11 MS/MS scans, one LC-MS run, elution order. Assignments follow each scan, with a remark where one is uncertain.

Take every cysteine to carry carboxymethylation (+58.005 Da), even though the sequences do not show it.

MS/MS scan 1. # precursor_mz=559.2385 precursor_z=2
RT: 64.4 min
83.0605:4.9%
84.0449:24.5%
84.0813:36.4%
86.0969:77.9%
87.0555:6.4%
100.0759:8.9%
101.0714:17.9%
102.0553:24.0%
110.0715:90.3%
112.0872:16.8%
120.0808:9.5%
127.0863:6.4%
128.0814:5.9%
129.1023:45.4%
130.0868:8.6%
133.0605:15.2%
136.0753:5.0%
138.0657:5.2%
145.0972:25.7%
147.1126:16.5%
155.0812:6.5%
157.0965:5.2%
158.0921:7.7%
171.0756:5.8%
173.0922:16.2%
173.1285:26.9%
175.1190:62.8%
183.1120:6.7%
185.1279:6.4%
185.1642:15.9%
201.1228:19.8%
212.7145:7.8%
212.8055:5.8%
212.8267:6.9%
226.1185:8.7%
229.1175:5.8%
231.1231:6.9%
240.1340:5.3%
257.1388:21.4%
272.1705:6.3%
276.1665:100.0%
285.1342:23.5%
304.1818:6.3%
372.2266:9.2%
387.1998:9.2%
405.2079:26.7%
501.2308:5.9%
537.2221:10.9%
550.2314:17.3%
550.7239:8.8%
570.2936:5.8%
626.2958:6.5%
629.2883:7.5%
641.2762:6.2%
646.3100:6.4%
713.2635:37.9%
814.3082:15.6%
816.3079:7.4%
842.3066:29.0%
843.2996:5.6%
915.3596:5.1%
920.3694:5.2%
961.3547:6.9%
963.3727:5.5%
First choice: HFFSGDETR plus a sodium ion in place of a proton (+21.982 Da), site not determined
Confidence: 90%
Peak annotations: 84.0449 imm. E-H2O, 102.0553 imm. E, 110.0715 imm. H, 112.0872 imm. R-NH3, 120.0808 imm. F, 158.0921 y(1)-NH3, 175.1190 y(1), 257.1388 a(2), 276.1665 y(2), 285.1342 b(2), 387.1998 y(3)-H2O, 405.2079 y(3), 550.2314 prec-H2O++, 550.7239 prec-NH3++, 713.2635 b(6), 814.3082 a(7), 816.3079 y(7)-NH3, 842.3066 b(7), 963.3727 y(8)-NH3

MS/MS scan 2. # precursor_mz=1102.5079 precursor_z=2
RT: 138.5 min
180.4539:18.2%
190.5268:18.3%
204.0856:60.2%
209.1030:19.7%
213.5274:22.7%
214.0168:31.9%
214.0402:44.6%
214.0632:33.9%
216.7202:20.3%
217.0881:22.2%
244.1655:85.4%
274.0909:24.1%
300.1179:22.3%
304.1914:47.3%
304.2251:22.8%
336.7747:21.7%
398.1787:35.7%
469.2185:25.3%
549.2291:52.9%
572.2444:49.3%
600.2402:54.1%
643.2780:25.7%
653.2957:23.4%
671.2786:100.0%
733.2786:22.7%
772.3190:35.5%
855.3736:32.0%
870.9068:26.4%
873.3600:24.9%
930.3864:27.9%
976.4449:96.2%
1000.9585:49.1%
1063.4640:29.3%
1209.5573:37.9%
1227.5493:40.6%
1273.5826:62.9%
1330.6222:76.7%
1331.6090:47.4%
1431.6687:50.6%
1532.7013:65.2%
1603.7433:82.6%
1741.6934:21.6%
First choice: SDPYHATTGPLSPSKDCGSPK picked at isotope +1
Confidence: 99%
Theoretical neutral mass: 2201.9899 Da | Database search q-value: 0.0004
Peak annotations: 209.1030 HA internal, 244.1655 y(2), 300.1179 b(3), 398.1787 PYH internal, 469.2185 PYHA internal, 549.2291 y(5), 572.2444 a(5), 600.2402 b(5), 643.2780 a(6), 671.2786 b(6), 772.3190 b(7), 855.3736 b(8)-H2O, 870.9068 y(17)++, 873.3600 b(8), 930.3864 b(9), 976.4449 y(9), 1000.9585 y(19)++, 1063.4640 y(10), 1209.5573 b(12)-H2O, 1227.5493 b(12), 1273.5826 y(12), 1330.6222 y(13), 1431.6687 y(14), 1532.7013 y(15), 1603.7433 y(16)

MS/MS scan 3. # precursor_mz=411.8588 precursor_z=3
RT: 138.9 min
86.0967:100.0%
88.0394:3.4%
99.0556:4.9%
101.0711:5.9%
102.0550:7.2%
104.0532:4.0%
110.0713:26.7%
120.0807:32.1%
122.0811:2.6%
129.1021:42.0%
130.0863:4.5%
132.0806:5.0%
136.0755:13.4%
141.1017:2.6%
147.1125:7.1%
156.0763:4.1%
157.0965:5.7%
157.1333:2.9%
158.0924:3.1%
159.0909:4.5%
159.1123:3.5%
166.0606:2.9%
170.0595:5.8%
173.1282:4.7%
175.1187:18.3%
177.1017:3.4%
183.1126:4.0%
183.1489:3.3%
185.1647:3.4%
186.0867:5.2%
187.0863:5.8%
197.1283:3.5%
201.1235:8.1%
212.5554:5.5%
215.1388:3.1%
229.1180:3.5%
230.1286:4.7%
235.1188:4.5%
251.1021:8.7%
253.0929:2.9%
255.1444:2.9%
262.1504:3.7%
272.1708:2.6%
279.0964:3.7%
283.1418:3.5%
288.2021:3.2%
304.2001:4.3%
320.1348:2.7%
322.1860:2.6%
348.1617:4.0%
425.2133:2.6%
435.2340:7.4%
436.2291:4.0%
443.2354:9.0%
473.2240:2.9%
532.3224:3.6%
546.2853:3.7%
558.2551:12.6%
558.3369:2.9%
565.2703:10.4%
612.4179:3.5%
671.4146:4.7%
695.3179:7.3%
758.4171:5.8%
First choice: LDYFHN(deam)GNPR
Confidence: 99%
Theoretical neutral mass: 1232.5574 Da | Error: -2.3 ppm | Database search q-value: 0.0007
Peak annotations: 86.0967 imm. L/I, 88.0394 imm. D, 110.0713 imm. H, 120.0807 imm. F, 136.0755 imm. Y, 158.0924 y(1)-NH3, 175.1187 y(1), 201.1235 a(2), 229.1180 b(2), 251.1021 DY-CO internal, 253.0929 HN(deam) internal, 255.1444 y(2)-NH3, 272.1708 y(2), 279.0964 DY internal, 348.1617 y(6)++, 443.2354 y(4), 558.2551 y(5), 695.3179 y(6)

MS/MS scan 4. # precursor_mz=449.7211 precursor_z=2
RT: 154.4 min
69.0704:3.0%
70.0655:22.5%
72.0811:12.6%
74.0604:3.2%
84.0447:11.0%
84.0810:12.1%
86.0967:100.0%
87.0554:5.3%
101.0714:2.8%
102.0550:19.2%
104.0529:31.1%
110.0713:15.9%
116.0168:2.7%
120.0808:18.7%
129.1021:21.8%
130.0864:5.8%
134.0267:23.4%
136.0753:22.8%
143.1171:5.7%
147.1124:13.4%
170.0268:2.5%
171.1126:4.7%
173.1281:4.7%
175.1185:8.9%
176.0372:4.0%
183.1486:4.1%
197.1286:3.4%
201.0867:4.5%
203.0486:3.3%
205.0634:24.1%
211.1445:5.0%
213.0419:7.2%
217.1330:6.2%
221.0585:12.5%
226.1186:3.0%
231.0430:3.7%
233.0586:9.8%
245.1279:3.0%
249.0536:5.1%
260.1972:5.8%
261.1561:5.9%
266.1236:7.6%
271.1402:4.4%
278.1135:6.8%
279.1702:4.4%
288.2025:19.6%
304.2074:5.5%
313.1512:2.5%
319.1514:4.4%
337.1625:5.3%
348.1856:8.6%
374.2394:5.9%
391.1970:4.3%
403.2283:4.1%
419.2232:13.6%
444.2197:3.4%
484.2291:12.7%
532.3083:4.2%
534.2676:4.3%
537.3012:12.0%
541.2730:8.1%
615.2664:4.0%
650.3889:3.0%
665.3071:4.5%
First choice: CSIYNLK
Confidence: 80%
Peak annotations: 84.0810 imm. K-NH3, 86.0967 imm. L/I, 87.0554 imm. N, 129.1021 y(1)-H2O, 130.0864 y(1)-NH3, 134.0267 a(1), 136.0753 imm. Y, 147.1124 y(1), 221.0585 a(2), 231.0430 b(2)-H2O, 249.0536 b(2), 260.1972 y(2), 374.2394 y(3), 391.1970 IYN internal, 537.3012 y(4), 650.3889 y(5)

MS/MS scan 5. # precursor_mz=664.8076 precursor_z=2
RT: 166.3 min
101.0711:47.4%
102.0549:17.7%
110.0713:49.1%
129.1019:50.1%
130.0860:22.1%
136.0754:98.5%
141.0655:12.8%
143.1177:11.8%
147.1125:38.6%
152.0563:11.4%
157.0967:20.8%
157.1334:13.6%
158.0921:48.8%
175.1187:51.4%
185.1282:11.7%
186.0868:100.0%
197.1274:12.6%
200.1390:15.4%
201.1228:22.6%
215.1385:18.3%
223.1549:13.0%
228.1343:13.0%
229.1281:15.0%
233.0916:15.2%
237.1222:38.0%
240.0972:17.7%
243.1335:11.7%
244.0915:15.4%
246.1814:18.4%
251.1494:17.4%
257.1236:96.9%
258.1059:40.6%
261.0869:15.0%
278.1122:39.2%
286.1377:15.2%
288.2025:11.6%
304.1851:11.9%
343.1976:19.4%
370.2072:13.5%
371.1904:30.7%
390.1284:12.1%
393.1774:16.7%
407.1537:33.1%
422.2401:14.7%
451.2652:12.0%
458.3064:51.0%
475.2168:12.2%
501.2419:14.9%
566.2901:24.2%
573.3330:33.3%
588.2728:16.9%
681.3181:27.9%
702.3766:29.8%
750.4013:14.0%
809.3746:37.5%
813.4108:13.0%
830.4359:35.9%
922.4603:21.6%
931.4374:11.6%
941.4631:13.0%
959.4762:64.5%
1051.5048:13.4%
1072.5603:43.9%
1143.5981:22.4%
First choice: YNEIQN(deam)DYLR
Confidence: 99%
Theoretical neutral mass: 1327.6044 Da | Error: -2.9 ppm | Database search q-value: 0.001
Peak annotations: 101.0711 imm. Q, 102.0549 imm. E, 136.0754 imm. Y, 158.0921 y(1)-NH3, 175.1187 y(1), 261.0869 b(2)-NH3, 278.1122 b(2), 288.2025 y(2), 371.1904 EIQ internal, 390.1284 b(3)-NH3, 407.1537 b(3), 451.2652 y(3), 566.2901 y(4), 681.3181 y(5), 809.3746 y(6), 922.4603 y(7), 1051.5048 y(8)

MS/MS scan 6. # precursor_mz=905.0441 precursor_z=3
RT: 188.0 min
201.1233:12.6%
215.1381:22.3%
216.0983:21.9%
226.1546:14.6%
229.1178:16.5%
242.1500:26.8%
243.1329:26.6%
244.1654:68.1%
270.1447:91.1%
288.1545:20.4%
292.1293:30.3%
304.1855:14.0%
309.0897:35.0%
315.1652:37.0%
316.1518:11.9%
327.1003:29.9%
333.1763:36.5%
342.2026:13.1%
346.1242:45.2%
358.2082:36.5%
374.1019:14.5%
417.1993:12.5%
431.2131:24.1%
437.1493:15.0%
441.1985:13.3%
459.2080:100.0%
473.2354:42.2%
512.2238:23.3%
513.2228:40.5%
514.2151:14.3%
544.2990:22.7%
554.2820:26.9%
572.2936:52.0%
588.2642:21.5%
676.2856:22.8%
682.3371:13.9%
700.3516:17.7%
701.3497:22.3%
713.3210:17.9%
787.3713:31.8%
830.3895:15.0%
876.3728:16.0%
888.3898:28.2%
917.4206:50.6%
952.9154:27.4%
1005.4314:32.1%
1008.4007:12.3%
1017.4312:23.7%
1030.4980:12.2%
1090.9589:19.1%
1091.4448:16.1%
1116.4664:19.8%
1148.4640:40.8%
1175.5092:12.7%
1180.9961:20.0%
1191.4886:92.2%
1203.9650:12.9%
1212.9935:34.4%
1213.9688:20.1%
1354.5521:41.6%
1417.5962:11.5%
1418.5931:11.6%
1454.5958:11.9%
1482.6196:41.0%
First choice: SSIEDM(ox)EESDRPCEISEIDDNPK picked at isotope +1
Confidence: 99%
Theoretical neutral mass: 2711.1062 Da | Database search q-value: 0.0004
Peak annotations: 201.1233 SI internal, 215.1381 IE-CO internal, 226.1546 y(2)-H2O, 229.1178 ID internal, 243.1329 IE internal, 244.1654 y(2), 270.1447 b(3)-H2O, 288.1545 b(3), 346.1242 EES internal, 358.2082 y(3), 417.1993 b(4), 459.2080 y(8)++, 473.2354 y(4), 514.2151 b(5)-H2O, 588.2642 y(5), 701.3497 y(6), 787.3713 y(13)++, 830.3895 y(7), 888.3898 y(15)++, 917.4206 y(8), 952.9154 y(16)++, 1017.4312 y(17)++, 1030.4980 y(9), 1090.9589 y(18)++, 1116.4664 y(19)-CH4SO++, 1148.4640 y(19)++, 1203.9650 y(20)-H2O++, 1212.9935 y(20)++, 1417.5962 y(12), 1418.5931 y(12) M+1

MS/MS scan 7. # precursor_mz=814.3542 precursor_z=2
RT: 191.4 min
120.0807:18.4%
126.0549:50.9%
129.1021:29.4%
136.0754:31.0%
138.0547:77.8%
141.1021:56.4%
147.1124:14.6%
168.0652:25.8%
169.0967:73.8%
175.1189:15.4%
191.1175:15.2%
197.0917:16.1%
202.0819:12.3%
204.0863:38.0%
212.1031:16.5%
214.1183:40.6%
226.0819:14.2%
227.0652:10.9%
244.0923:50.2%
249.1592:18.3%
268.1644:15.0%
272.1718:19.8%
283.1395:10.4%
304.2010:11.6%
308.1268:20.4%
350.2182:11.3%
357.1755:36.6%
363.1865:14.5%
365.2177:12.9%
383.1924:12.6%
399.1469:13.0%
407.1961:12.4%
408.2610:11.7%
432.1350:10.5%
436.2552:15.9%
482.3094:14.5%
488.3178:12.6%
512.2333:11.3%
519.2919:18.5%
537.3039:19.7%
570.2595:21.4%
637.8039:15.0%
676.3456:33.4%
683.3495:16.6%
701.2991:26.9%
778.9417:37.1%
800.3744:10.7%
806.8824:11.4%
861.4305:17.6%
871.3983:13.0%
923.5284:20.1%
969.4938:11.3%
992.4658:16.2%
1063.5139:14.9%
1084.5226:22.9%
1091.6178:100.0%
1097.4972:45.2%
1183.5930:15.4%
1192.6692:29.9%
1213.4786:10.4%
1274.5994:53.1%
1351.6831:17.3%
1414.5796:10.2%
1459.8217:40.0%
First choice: VNSDDPEAVMYVCK
Confidence: 99%
Theoretical neutral mass: 1626.6906 Da | Error: +2.0 ppm | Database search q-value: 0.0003
Peak annotations: 129.1021 y(1)-H2O, 136.0754 imm. Y, 147.1124 y(1), 197.0917 b(2)-NH3, 214.1183 b(2), 283.1395 b(3)-H2O, 308.1268 y(2), 399.1469 b(4)-NH3, 407.1961 y(3), 570.2595 y(4), 701.2991 y(5), 800.3744 y(6), 871.3983 y(7), 1097.4972 y(9), 1414.5796 y(12)

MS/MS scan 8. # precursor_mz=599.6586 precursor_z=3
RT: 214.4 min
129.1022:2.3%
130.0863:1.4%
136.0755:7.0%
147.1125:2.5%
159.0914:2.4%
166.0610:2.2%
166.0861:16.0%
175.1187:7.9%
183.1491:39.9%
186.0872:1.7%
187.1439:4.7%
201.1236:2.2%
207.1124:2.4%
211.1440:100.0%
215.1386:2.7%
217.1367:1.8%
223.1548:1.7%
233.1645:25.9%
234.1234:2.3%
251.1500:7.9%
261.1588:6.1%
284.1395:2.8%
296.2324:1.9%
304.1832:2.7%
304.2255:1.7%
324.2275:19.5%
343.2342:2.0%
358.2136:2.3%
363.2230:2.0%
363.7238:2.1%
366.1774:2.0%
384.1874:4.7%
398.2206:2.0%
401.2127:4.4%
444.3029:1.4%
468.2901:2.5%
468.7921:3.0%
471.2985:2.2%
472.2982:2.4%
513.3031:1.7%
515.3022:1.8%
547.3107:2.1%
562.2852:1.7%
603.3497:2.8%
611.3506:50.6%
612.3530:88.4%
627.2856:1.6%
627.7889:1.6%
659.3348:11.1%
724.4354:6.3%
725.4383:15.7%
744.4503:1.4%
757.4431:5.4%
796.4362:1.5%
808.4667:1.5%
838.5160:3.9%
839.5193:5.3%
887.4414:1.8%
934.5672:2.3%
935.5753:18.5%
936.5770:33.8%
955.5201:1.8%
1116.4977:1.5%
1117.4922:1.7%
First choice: TLANLPWIVEPGQETK picked at isotope +1
Confidence: 65%
Peak annotations: 129.1022 y(1)-H2O, 130.0863 y(1)-NH3, 147.1125 y(1), 159.0914 imm. W, 187.1439 a(2), 215.1386 b(2), 513.3031 b(5), 562.2852 y(5), 659.3348 y(6), 796.4362 b(7), 887.4414 y(8)

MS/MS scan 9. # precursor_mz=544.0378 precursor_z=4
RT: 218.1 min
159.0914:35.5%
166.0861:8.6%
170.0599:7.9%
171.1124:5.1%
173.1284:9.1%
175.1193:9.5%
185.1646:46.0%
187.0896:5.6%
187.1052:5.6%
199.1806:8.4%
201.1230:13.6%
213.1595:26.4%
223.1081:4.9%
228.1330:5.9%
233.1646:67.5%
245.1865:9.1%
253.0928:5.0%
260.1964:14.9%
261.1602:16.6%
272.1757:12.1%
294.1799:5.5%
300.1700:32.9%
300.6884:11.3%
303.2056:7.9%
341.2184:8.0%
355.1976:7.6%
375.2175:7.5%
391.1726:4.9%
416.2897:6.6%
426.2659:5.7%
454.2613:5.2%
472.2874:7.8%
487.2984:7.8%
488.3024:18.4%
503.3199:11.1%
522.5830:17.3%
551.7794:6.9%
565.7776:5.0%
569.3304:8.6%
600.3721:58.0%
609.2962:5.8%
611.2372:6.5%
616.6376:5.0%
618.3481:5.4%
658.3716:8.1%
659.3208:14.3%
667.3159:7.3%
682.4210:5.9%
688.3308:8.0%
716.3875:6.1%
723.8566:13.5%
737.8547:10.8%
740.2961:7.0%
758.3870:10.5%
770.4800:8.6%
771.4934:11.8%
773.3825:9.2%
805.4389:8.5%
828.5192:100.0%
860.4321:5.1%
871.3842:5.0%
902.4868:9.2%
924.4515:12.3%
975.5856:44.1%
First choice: VLISSQDVLHSWAVPSLGVK, carrying a calcium ion in place of two protons (+37.947 Da) at an undetermined site
Confidence: 90%
Peak annotations: 159.0914 imm. W, 185.1646 a(2), 213.1595 b(2), 300.6884 y(6)++, 303.2056 y(3), 341.2184 y(7)-H2O++, 355.1976 AVPS internal, 416.2897 y(4), 503.3199 y(5), 565.7776 b(10)++, 600.3721 y(6), 609.2962 b(11)++, 616.6376 y(17)+++, 682.4210 y(7)-NH3, 737.8547 b(13)++, 770.4800 y(8), 773.3825 y(14)++, 924.4515 y(17)++

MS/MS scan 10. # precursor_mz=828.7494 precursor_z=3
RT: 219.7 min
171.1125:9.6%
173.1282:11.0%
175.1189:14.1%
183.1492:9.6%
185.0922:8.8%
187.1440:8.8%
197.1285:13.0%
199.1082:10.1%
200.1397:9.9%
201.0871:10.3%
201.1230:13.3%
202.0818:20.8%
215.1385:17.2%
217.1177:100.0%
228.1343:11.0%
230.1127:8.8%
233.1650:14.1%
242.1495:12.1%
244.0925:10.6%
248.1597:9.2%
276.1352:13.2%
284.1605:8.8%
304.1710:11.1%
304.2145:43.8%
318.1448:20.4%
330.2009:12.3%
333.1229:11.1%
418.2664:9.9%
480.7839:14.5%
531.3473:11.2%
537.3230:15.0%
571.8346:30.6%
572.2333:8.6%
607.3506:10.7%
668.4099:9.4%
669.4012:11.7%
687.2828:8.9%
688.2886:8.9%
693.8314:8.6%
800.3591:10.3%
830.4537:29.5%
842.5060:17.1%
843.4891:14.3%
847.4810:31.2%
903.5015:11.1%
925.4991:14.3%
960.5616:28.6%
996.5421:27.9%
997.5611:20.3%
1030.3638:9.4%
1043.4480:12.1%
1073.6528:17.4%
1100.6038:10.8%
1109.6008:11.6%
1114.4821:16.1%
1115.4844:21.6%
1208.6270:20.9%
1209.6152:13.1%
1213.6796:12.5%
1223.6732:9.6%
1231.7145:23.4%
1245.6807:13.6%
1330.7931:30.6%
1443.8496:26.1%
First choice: SNAHYNLQN(deam)AFNLAEQHLGLTK
Confidence: 95%
Theoretical neutral mass: 2483.2193 Da | Error: +2.8 ppm
Peak annotations: 201.1230 y(4)-NH3++, 202.0818 b(2), 248.1597 y(2), 418.2664 y(4), 531.3473 y(5), 668.4099 y(6), 687.2828 b(6), 800.3591 b(7), 925.4991 y(8), 996.5421 y(9), 1043.4480 b(9), 1114.4821 b(10), 1115.4844 b(10) M+1, 1223.6732 y(11)

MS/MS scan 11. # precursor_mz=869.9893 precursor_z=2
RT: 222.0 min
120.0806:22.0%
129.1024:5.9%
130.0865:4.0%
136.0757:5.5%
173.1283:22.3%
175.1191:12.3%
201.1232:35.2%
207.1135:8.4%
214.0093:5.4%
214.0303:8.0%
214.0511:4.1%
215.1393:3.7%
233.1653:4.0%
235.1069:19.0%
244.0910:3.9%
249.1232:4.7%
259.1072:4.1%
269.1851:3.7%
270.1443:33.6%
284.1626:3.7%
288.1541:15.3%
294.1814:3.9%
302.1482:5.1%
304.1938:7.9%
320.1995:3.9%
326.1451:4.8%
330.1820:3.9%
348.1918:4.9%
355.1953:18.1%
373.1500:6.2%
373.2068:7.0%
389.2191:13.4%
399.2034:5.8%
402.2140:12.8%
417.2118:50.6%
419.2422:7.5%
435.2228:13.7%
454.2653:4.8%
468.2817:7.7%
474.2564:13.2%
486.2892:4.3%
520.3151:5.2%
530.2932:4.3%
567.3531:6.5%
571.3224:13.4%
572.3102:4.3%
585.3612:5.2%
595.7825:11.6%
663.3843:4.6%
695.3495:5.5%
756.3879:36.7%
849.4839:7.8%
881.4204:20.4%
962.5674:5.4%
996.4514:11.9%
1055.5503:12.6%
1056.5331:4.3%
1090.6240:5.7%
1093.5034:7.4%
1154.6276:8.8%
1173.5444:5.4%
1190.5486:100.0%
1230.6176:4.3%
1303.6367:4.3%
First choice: SITALVVWLPANPTEK
Confidence: 90%
Theoretical neutral mass: 1737.9665 Da | Error: -1.4 ppm | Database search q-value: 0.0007
Peak annotations: 129.1024 y(1)-H2O, 130.0865 y(1)-NH3, 173.1283 a(2), 201.1232 b(2), 284.1626 b(3)-H2O, 355.1953 b(4)-H2O, 373.2068 b(4), 468.2817 b(5)-H2O, 474.2564 y(4), 486.2892 b(5), 567.3531 b(6)-H2O, 585.3612 b(6), 756.3879 y(7), 1055.5503 y(9), 1154.6276 y(10)

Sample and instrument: Species listed for the study: Callithrix jacchus and Mus musculus. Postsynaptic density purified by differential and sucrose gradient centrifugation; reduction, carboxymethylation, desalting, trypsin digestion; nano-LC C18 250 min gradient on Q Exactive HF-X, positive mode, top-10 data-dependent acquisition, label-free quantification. Conditions of this sample: health: normal; time: adult; extract: postsynaptic density fraction. Protein cleavage by trypsin. Fragmentation by HCD; spectra measured on Q Exactive HF-X.